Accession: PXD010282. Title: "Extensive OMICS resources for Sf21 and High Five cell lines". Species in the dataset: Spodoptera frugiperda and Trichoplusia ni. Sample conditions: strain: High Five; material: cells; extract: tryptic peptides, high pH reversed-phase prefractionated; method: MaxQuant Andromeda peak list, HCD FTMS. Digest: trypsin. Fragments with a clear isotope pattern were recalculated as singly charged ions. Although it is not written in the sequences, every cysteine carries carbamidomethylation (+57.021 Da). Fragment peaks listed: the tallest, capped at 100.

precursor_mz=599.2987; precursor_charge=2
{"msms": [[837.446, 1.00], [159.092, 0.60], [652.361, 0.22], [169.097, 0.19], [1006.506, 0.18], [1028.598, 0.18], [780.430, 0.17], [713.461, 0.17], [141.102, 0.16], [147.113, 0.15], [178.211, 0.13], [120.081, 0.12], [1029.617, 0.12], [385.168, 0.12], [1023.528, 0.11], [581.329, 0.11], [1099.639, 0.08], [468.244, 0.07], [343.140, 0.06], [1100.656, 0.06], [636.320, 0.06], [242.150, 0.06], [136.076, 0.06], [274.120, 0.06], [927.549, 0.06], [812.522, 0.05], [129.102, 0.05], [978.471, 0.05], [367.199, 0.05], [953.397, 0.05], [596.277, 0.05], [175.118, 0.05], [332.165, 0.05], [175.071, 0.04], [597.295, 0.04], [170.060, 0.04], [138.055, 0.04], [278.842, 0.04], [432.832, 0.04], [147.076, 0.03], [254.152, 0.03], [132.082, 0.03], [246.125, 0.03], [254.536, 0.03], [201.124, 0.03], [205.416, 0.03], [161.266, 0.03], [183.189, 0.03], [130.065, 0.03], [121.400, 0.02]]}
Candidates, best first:
* SSWGQALTGYK: 99%
Mods: none | Monoisotopic mass: 1196.5826 Da | Precursor error: +0.2 ppm | Intensity explained: 57% | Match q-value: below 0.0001 | Order taken from the database: G9-Y10
Peak identities: y1-H2O (129.102), Y immonium (136.076), a2 (147.076), y1 (147.113), W immonium (159.092), b2 (175.071), SW-CO internal (246.125), SW internal (274.120), b3-H2O (343.140), y3 (367.199), y4 (468.244), y5 (581.329), y6 (652.361), y7 (780.430), y8 (837.446), y9-NH3 (1006.506), y9 (1023.528)